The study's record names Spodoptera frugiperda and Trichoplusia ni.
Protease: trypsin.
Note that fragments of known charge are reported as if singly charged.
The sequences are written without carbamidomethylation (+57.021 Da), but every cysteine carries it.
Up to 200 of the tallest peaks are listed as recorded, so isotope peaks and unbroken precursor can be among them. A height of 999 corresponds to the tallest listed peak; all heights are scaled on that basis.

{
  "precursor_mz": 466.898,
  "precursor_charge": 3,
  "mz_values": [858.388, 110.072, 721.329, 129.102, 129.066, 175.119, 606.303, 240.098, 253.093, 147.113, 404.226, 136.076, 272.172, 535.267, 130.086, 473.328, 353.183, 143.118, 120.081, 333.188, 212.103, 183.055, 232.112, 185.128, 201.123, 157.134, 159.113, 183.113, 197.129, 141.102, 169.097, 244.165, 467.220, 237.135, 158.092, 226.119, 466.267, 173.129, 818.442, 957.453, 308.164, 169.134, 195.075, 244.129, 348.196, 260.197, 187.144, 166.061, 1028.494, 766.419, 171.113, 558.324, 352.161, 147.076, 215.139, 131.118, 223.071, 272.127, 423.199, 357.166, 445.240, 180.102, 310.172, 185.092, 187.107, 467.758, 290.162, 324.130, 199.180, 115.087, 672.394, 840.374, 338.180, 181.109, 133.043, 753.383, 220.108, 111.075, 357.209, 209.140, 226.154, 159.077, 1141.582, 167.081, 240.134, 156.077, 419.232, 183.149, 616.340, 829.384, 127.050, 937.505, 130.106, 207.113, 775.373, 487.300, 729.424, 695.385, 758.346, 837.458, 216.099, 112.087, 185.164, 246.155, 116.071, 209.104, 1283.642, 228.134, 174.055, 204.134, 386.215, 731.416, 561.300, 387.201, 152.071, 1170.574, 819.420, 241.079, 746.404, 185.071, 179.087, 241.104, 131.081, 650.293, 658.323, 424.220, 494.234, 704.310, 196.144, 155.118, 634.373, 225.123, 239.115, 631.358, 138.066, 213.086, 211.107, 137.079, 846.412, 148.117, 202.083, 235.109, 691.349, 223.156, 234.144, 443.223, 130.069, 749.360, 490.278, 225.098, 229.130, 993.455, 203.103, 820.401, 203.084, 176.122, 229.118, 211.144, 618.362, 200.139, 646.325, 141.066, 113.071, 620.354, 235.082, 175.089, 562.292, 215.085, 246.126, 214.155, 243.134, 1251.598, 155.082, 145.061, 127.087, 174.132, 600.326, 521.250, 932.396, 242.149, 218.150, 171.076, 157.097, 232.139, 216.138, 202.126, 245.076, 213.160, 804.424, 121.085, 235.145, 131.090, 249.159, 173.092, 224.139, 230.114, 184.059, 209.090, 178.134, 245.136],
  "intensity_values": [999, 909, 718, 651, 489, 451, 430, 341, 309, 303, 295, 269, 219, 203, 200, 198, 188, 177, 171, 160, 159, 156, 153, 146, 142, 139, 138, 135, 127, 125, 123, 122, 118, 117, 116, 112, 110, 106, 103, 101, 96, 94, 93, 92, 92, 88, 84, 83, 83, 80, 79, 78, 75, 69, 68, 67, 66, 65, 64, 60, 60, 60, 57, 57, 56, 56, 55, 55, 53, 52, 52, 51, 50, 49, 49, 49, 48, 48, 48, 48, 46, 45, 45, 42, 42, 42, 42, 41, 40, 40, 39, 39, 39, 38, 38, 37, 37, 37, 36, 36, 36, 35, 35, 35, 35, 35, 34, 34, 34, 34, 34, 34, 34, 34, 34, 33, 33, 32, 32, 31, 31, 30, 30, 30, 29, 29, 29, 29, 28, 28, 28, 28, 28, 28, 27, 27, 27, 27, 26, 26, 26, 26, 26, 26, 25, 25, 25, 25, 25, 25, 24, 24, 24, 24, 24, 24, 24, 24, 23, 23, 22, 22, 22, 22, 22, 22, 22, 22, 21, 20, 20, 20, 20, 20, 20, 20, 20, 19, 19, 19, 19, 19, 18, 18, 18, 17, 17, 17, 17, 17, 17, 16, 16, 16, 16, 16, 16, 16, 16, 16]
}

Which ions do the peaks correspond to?
110.072 (immonium H); 111.075 (immonium H isotope); 112.087 (immonium R-NH3); 158.092 (y1-NH3); 175.119 (y1); 176.122 (y1 isotope); 229.130 (y2-NH3); 230.114 (a2); 240.098 (b2-H2O); 241.079 (b2-NH3); 241.104 (b2-H2O isotope); 246.155 (y2); 324.130 (internal HDA); 333.188 (y3); 352.161 (y7-H2O²⁺); 353.183 (b3-H2O); 386.215 (y4-H2O); 387.201 (y4-NH3); 404.226 (y4); 423.199 (internal AVHD); 424.220 (b4-H2O); 535.267 (y5); 562.292 (y11-H2O²⁺); 606.303 (y6); 704.310 (y7-NH3); 721.329 (y7); 775.373 (b7-H2O); 840.374 (y8-H2O); 846.412 (b8-H2O); 858.388 (y8); 957.453 (y9); 1028.494 (y10); 1141.582 (y11)

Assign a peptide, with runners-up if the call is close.
EQLAVHDAMASAR [99%]

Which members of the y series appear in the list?
y1, y2, y3, y4, y5, y6, y7, y8, y9, y10 and y11.

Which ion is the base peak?
m/z 858.388 = y8; the last 8 residues (HDAMASAR), charge 1+.